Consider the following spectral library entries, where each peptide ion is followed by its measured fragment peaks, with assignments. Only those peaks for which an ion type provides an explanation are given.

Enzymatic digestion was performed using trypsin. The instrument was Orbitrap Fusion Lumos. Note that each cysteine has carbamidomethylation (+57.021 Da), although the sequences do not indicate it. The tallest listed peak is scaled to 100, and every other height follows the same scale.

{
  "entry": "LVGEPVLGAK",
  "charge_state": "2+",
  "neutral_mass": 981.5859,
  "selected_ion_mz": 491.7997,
  "productMz": [185.165, 213.160, 275.171, 388.256, 496.276, 584.376, 770.440, 869.510],
  "intensity": [88, 20, 17, 23, 7, 64, 100, 16],
  "ion": ["a2+", "b2+", "y3+", "y4+", "b5+", "y6+", "y8+", "y9+"]
}
Estimated confidence: very strong, 99%

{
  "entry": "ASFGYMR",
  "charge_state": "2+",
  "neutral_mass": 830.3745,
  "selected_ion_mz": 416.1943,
  "productMz": [104.052, 112.086, 120.081, 131.081, 136.075, 158.092, 159.076, 175.119, 177.102, 205.097, 221.091, 289.131, 306.158, 368.158, 452.196, 469.224, 509.216, 526.243, 656.284, 673.312, 742.328, 760.343],
  "intensity": [4, 3, 76, 19, 66, 8, 13, 44, 3, 4, 3, 12, 8, 5, 5, 20, 5, 100, 4, 52, 5, 13],
  "ion": ["imm. M", "imm. R-NH3", "imm. F", "a2+", "imm. Y", "y1-NH3+", "b2+", "y1+", "int(FG-CO)", "int(FG)", "int(GY)", "y2-NH3+", "y2+", "int(FGY)", "y3-NH3+", "y3+", "y4-NH3+", "y4+", "y5-NH3+", "y5+", "y6-H2O+", "y6+"]
}
Estimated confidence: very strong, 99%

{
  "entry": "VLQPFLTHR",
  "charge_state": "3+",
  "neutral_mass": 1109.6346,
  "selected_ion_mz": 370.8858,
  "productMz": [101.071, 110.071, 120.081, 156.592, 157.109, 158.092, 175.119, 185.164, 207.118, 211.119, 213.160, 217.133, 239.113, 242.150, 245.128, 294.165, 295.149, 312.177, 341.217, 358.210, 396.197, 413.224, 508.296, 509.282, 526.309, 655.363, 656.352, 673.376, 753.404, 770.427, 880.474, 881.455],
  "intensity": [16, 21, 59, 3, 3, 7, 61, 59, 3, 5, 13, 34, 13, 12, 15, 4, 10, 29, 5, 3, 9, 82, 6, 6, 72, 5, 8, 100, 5, 91, 41, 4],
  "ion": ["imm. Q", "imm. H", "imm. F", "y2++", "y1-H2O+", "y1-NH3+", "y1+", "a2+", "y3++", "int(TH-CO)", "b2+", "int(PF-CO)", "int(TH)", "int(LQ)", "int(PF)", "y2-H2O+", "y2-NH3+", "y2+", "b3+", "int(PFL)", "y3-NH3+", "y3+", "y4-H2O+", "y4-NH3+", "y4+", "y5-H2O+", "y5-NH3+", "y5+", "y6-NH3+", "y6+", "y7-H2O+", "y7-NH3+"]
}
Estimated confidence: very strong, 99%